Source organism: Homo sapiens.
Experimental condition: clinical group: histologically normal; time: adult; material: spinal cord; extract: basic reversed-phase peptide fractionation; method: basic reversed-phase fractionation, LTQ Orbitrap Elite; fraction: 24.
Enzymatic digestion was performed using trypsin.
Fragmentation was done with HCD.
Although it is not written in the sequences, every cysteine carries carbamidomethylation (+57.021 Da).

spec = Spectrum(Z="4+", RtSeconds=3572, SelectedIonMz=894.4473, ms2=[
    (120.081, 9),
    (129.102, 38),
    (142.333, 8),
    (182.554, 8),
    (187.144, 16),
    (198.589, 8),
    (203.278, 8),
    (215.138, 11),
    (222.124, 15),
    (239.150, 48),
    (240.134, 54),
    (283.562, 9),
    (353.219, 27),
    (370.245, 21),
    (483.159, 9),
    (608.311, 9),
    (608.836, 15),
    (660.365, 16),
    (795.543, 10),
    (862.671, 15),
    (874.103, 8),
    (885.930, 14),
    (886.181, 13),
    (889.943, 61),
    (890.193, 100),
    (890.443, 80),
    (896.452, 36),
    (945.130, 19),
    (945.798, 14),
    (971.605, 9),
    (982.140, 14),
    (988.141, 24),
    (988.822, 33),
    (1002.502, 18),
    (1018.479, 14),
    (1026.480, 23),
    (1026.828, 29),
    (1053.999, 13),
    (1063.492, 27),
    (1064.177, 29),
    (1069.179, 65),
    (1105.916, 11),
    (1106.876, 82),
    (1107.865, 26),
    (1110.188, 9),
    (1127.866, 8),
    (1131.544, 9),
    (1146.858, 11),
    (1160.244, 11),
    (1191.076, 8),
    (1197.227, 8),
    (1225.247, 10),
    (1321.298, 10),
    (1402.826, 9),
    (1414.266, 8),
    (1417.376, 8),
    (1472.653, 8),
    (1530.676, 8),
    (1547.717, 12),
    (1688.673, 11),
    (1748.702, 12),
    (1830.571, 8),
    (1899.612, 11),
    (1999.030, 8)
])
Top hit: QKLQDETNLRLEAEN[+0.9840]NLAAYRQEADEATLAR
Confidence: moderate
Neutral mass: 3573.760 Da
Peaks accounted for: 120.081: b(2)-H2O^2+; 187.144: internal TL-CO; 215.138: internal TL; 239.150: b(2)-H2O; 240.134: b(2)-NH3; 353.219: b(3)-NH3; 370.245: b(3); 660.365: y(6); 889.943: precursor-H2O^4+; 890.193: precursor-NH3^4+; 890.443: precursor-NH3^4+ 13C; 896.452: y(16)^2+; 945.130: y(25)^3+; 988.141: y(26)^3+; 1018.479: y(18)^2+; 1026.480: y(27)^3+; 1053.999: y(19)^2+; 1069.179: y(28)^3+; 1106.876: y(29)^3+; 1547.717: y(14)-NH3